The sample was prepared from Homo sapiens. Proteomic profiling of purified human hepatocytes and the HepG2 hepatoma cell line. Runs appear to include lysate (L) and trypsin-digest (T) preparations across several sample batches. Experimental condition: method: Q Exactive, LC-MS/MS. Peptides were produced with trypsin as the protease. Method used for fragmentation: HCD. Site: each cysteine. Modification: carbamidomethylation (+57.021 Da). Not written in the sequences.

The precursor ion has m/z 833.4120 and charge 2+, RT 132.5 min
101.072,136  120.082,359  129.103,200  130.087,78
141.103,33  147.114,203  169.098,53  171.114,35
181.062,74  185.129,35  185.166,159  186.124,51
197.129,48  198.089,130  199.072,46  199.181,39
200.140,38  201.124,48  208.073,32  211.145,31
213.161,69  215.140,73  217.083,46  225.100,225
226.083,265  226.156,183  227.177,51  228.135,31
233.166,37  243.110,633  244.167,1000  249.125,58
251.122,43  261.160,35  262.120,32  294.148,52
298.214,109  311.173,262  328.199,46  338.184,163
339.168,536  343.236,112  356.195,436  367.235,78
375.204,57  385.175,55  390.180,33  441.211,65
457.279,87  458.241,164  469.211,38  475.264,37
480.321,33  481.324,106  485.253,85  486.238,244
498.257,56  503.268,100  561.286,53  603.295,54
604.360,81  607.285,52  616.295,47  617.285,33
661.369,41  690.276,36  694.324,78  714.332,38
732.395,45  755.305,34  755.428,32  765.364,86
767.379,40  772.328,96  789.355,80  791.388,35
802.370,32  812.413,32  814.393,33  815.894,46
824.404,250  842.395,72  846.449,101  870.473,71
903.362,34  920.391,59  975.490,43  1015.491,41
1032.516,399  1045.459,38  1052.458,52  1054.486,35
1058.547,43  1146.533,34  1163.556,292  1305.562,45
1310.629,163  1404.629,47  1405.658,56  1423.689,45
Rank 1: QNLFMGENQFNVPK
Confidence in the match: confident
Other contenders: none close
Modified residues: none
Formula: C74H112N20O22S
Calculated mass: 1664.7981 Da
Error: +6.8 ppm
Explained intensity: 68%
Backbone bonds with an ion: 10 of 13
Species: Homo sapiens
Order not shown by the fragments: Q1-N2, N8-F10
Peak annotations: 101.072 = a1, 120.082 = Imm-F, 129.103 = y1-18, 130.087 = y1-17, 147.114 = y1, 197.129 = VP internal, 200.140 = NL-28 internal, 225.100 = b2-18, 226.083 = b2-17, 226.156 = y2-18, 228.135 = NL internal, 233.166 = LF-28 internal, 243.110 = b2, 244.167 = y2, 261.160 = LF internal, 262.120 = FN internal, 311.173 = NVP internal, 328.199 = a3, 338.184 = b3-18, 339.168 = b3-17, 343.236 = y3, 356.195 = b3, 375.204 = NLF internal, 390.180 = NQF internal, 457.279 = y4, 458.241 = FNVP internal, 485.253 = b4-18, 486.238 = b4-17, 503.268 = b4, 616.295 = b5-18, 824.404 = parent-18^2, 846.449 = y7, 975.490 = y8, 1015.491 = y9-17, 1032.516 = y9, 1146.533 = y10-17, 1163.556 = y10, 1310.629 = y11